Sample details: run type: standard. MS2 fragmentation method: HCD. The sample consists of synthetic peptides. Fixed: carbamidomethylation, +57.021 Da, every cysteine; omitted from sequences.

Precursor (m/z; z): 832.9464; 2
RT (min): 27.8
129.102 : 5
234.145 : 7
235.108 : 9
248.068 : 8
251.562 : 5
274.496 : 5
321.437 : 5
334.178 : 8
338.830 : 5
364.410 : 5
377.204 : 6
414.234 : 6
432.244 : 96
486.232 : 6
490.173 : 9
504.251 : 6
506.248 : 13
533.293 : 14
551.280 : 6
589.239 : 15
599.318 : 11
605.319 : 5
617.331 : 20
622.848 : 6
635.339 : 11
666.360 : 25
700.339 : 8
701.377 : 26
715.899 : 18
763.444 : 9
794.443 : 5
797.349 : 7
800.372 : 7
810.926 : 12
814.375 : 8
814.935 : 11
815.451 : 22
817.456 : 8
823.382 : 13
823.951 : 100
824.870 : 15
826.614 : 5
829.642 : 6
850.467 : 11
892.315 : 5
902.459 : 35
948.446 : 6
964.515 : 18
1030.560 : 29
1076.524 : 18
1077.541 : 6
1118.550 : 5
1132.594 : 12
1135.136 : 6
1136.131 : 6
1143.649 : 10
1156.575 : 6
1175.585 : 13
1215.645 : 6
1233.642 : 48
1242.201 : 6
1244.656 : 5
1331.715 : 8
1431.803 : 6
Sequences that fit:
- SFVSTLKSNPATPTSK, confident
Modifications: none
Explained intensity: 63%
Bond coverage: 11 of 15
Precursor neutral mass: 1663.878 Da
Annotation: 129.102 -> y1-H2O | 234.145 -> y2 | 235.108 -> b2 | 334.178 -> b3 | 414.234 -> y4-H2O | 432.244 -> y4 | 504.251 -> b5-H2O | 533.293 -> y5 | 617.331 -> b12++ | 622.848 -> y12++ | 635.339 -> b6 | 666.360 -> y13++ | 701.377 -> y7 | 715.899 -> y14++ | 763.444 -> b7 | 823.951 -> p-H2O++ | 850.467 -> b8 | 902.459 -> y9 | 964.515 -> b9 | 1030.560 -> y10 | 1132.594 -> b11 | 1143.649 -> y11 | 1215.645 -> b12-H2O | 1233.642 -> b12 | 1331.715 -> y13